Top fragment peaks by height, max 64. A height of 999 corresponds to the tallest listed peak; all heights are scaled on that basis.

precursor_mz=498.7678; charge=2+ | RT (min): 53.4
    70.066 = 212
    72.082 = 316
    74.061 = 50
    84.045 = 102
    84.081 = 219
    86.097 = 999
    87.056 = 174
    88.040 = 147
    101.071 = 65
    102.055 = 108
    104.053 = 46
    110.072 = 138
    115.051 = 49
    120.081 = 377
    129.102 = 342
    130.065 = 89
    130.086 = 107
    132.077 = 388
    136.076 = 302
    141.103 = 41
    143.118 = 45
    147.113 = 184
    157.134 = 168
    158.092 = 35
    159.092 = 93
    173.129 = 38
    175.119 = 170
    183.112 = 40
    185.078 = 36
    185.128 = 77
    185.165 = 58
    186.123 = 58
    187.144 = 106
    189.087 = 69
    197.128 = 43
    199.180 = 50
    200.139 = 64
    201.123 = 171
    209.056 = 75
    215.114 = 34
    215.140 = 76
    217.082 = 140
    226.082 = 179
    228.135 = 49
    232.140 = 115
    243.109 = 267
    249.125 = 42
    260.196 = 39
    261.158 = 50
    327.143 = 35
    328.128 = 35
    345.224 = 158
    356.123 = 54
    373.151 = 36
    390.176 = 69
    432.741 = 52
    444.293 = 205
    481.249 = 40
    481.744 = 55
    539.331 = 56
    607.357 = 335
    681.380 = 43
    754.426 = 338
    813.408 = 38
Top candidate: NQFYVLGR - 0.99
Modifications: none
Theoretical neutral mass: 995.5189 Da
Bonds covered: 6 of 7
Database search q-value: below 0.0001
Observed mass: 995.521 Da
Stretches of unproven order: N1-Q2
Assignments: y1+ at 175.119, y2+ at 232.140, y3+ at 345.224, y4+ at 444.293, y5+ at 607.357, y6+ at 754.426, b2+ at 243.109, b3+ at 390.176, y1-NH3+ at 158.092, b2-NH3+ at 226.082, b3-NH3+ at 373.151, a1+ at 87.056, a2+ at 215.114, imm. V at 72.082, imm. Q-NH3 at 84.045, imm. L/I at 86.097, imm. Q at 101.071, imm. F at 120.081, imm. Y at 136.076

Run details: The sample material stems from Nasonia vitripennis. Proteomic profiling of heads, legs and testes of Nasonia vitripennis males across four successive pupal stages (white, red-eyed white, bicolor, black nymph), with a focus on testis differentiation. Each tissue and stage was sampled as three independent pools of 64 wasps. The sample was digested using trypsin. Instrument | Q Exactive HF.